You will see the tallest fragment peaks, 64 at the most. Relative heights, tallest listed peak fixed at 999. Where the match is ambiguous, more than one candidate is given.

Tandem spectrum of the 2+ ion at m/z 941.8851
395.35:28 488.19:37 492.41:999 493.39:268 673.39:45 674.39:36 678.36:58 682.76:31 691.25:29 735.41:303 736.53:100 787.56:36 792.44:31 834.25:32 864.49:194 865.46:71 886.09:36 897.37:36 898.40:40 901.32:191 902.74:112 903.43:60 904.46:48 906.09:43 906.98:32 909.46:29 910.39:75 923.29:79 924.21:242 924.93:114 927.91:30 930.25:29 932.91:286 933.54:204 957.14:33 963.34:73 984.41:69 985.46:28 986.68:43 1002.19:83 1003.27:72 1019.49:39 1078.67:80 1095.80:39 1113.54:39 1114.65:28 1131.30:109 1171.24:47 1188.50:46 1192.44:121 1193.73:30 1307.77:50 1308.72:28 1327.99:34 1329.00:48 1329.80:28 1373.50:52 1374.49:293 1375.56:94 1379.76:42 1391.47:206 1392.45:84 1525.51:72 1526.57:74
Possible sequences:
- QGGDM(+15.99)ADNDVEGWPGYR | near certain
Formula: C78H111N23O30S; Calculated monoisotopic mass: 1881.7588 Da; Precursor error: -1.7 ppm; Explained intensity: 63%; Cleavages seen: 9 of 16; Measured neutral mass: 1881.756 Da
Identified fragments:
| m/z | ion |
|---|---|
| 395.35 | y3 |
| 492.41 | y4 |
| 678.36 | y5 |
| 735.41 | y6 |
| 864.49 | y7 |
| 963.34 | y8 |
| 1078.67 | y9 |
| 1192.44 | y10 |
| 1525.51 | y13 |
| 691.25 | b7 |
| 1019.49 | b10 |
| 1391.47 | b13 |
| 488.19 | b5-NH3 |
| 673.39 | b7-H2O |
| 1002.19 | b10-NH3 |
| 1131.30 | b11-NH3 |
| 1188.50 | b12-NH3 |
| 1373.50 | b13-H2O |
| 1374.49 | b13-NH3 |
| 932.91 | prec-H2O 2+ |
| 493.39 | y4 iso1 |
| 736.53 | y6 iso1 |
| 865.46 | y7 iso1 |
| 1375.56 | b13-NH3 iso1 |
| 1392.45 | b13 iso1 |
| 1526.57 | y13 iso1 |

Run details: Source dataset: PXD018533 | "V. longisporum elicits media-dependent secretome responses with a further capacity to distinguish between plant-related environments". This one is from Verticillium longisporum. Supernatant proteins precipitated with TCA/acetone, separated by 12% SDS-PAGE, lanes cut into ten slices, in-gel trypsin digestion; C18 PepMap nano-LC with LTQ Velos Pro MS/MS; Proteome Discoverer Sequest/Mascot search, spectral counting. The sample: strain: Vl43; material: culture supernatant (exoproteome); medium: simulated xylem medium; time: 4 days in test medium after 4 days pre-culture. Digestion of the proteins employed trypsin. The instrument in this experiment was LTQ Orbitrap Velos; ions were fragmented by CID. Expect fragment mass errors of up to 0.5 m/z.